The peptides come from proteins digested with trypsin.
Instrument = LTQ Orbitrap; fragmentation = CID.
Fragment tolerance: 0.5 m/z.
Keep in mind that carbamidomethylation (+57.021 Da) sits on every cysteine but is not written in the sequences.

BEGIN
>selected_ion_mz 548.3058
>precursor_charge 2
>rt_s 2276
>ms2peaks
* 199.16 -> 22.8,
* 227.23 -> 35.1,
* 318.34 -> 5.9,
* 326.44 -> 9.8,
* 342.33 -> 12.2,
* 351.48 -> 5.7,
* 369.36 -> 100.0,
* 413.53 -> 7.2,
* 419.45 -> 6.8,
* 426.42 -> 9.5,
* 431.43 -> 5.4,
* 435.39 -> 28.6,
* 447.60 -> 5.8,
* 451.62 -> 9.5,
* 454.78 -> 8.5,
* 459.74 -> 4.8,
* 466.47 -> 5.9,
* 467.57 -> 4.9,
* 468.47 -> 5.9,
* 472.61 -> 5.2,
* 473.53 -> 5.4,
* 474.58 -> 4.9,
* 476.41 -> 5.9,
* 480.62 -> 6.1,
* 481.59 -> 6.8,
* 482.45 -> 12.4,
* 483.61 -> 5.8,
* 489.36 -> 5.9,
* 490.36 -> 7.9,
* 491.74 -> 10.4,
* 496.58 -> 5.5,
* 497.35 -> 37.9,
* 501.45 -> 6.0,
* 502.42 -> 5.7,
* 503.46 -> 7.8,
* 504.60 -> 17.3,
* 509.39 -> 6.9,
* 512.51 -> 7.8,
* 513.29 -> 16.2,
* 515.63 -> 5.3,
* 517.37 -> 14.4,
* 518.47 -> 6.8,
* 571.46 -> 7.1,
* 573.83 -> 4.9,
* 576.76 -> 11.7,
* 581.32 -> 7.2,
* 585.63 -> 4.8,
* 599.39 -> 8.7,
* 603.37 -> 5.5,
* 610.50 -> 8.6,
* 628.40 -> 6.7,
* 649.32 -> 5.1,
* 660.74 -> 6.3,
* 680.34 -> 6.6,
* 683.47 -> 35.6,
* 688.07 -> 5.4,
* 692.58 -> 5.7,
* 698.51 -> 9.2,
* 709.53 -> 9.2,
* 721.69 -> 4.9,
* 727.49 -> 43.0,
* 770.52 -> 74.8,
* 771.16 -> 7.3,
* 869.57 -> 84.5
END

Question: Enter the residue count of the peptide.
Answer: Peptide length = 9 residues.

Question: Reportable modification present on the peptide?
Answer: The answer is no.

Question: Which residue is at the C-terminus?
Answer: R (arginine).

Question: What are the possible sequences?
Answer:
#1 LLVSWQPPR | 99%

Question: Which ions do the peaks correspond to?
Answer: a(2) 199.16; b(2) 227.23; b(3) 326.44; y(5)(2+) 342.33; y(3) 369.36; y(7)-H2O(2+) 426.42; y(7)(2+) 435.39; y(4) 497.35; a(5) 571.46; b(5) 599.39; y(5) 683.47; b(6)-H2O 709.53; b(6) 727.49; y(6) 770.52; y(7) 869.57

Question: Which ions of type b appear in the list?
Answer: b2, b3, b5 and b6.

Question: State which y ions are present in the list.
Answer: y3, y4, y5, y6 and y7.

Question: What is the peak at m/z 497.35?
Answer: The m/z 497.35 peak is y(4), meaning the last 4 residues (QPPR), charge 1+.

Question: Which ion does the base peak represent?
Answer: m/z: 369.36 | Ion: y(3) | Description: the last 3 residues (PPR), charge 1+